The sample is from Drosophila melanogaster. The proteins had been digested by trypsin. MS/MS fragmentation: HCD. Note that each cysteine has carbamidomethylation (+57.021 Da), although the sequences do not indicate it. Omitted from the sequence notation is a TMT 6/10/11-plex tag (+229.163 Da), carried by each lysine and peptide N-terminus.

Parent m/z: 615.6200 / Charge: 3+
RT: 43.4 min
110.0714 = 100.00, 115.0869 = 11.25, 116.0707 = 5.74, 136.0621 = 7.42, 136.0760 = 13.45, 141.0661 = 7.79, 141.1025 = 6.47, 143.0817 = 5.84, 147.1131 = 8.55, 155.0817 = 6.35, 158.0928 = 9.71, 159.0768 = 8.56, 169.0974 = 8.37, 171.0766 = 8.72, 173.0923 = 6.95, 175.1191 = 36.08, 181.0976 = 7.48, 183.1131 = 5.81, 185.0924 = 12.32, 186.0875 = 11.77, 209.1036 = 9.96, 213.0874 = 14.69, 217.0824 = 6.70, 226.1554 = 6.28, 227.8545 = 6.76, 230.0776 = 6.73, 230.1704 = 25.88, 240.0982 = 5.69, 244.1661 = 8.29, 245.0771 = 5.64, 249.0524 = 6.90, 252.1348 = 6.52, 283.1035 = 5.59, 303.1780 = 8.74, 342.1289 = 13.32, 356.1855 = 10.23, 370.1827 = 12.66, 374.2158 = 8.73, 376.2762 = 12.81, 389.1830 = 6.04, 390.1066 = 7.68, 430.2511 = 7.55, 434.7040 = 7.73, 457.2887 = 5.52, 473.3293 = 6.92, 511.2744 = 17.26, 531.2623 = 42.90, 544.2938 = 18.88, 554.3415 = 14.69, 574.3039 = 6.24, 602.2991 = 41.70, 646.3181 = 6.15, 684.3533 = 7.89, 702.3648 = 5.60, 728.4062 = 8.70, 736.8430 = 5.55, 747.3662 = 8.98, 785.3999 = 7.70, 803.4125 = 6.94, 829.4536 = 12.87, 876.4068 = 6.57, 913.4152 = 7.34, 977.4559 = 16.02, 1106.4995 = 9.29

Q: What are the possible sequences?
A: EGDAHETETNEVER
Probability correct: 99%
Competing matches: none close

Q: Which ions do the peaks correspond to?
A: {"immonium H": 110.0714, "y1-NH3": 158.0928, "y1": 175.1191, "intact tag": 230.1704, "b5++": 370.1827, "b6++": 434.7040, "b3": 531.2623, "a4": 574.3039, "b4": 602.2991, "y5": 646.3181, "y6": 747.3662, "y7": 876.4068, "y8": 977.4559, "y9": 1106.4995}

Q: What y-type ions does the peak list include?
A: y1, y5, y6, y7, y8 and y9.